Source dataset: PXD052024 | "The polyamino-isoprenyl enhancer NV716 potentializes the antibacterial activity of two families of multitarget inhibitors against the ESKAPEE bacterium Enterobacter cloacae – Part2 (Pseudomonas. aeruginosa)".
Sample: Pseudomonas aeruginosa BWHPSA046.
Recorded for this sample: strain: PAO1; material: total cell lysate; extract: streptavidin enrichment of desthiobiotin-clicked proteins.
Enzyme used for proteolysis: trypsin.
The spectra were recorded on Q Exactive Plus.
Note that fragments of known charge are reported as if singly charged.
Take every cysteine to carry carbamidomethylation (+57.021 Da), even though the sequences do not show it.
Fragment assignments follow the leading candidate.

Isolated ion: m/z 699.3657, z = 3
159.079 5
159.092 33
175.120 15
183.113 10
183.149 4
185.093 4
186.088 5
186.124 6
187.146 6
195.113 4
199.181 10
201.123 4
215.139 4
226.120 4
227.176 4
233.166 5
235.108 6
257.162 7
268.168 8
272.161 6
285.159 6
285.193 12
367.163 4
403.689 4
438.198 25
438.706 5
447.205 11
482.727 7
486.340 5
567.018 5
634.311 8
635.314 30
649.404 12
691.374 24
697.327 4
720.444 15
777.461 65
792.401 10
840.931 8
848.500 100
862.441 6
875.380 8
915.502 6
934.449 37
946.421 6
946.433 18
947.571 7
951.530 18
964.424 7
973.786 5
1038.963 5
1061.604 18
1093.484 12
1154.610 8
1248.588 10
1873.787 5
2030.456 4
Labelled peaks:
175.120: y1
486.340: y4
649.404: y5
720.444: y6
777.461: y7
848.500: y8
947.571: y9
1061.604: y10
285.193: b2
403.689: b7^2
447.205: b8^2
482.727: b9^2
1248.588: b12
257.162: y2-17
268.168: b2-17
875.380: b8-18
438.198: b8-18^2
946.433: b9-18
186.088: internal AN
235.108: internal AY
ID: LK[Carbamyl]ESTGM[Oxidation]SAANVAGAYVIVR
Probability correct: 50%
Lower-ranked matches: [Carbamyl]-LKESTGM[Oxidation]SAANVAGAYVIVR (40%)
Taxon: Pseudomonas aeruginosa